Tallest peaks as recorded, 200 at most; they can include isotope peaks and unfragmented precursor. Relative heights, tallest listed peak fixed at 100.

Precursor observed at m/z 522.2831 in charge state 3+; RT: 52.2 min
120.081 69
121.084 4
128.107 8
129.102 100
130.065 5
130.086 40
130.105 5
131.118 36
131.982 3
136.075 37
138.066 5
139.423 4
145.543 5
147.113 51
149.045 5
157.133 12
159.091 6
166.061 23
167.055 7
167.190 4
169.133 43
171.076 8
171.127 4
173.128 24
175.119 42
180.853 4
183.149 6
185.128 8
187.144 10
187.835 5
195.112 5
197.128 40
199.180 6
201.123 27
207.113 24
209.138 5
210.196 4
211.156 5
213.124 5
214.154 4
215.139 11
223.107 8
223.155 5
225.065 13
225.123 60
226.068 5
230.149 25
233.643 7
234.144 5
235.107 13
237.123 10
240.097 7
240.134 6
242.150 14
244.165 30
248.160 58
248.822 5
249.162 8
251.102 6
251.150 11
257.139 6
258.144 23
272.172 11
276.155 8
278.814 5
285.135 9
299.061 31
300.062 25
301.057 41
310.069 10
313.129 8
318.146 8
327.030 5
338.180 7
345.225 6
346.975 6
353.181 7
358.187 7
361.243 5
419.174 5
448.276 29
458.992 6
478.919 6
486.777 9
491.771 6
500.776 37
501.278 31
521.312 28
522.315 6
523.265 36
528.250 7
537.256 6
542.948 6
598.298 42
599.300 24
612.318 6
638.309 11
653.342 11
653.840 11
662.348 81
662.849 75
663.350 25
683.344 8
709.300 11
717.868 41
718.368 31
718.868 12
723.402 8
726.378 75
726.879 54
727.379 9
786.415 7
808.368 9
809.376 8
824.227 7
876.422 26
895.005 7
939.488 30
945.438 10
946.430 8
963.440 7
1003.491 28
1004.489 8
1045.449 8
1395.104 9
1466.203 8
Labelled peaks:
- immonium F, 120.081
- immonium F isotope, 121.084
- y(1)-H2O, 129.102
- y(1)-NH3, 130.086
- y(1)-H2O isotope, 130.105
- y(1), 147.113
- a(2), 214.154
- b(2)-NH3, 225.123
- y(2)-H2O, 230.149
- b(2), 242.150
- y(2), 248.160
- y(2) isotope, 249.162
- y(3), 361.243
- y(4), 448.276
- y(11)-H2O²⁺, 653.342
- y(11)-H2O²⁺ isotope, 653.840
- y(11)²⁺, 662.348
- y(11)²⁺ isotope, 662.849
- y(11)²⁺ 2nd isotope, 663.350
- y(12)-NH3²⁺, 717.868
- y(12)-NH3²⁺ isotope, 718.368
- y(12)-NH3²⁺ 2nd isotope, 718.868
- y(6), 723.402
- y(12)²⁺, 726.378
- y(12)²⁺ isotope, 726.879
- y(12)²⁺ 2nd isotope, 727.379
Proposed sequence: IQSDRELFQSLTK
Estimated confidence: 0.99
Mods: none | Precursor mass error: +1.1 ppm | Intensity explained: 42% | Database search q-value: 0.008 | Species: Saccharomyces cerevisiae | Measured neutral mass: 1563.827 Da | Residues the ladder does not order: S3-L7, F8-Q9

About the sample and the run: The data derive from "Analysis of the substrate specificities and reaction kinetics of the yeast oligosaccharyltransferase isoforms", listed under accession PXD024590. The sample was taken from Saccharomyces cerevisiae. The sample: strain: BY4742 derivative; material: purified oligosaccharyltransferase complex; genotype: OST3 complex only (ost6 deletion, OST3 overexpression, OST4-1D4 tag); extract: tryptic peptides, EndoH deglycosylated. Digested with trypsin. Fragmentation by HCD; spectra measured on Q Exactive.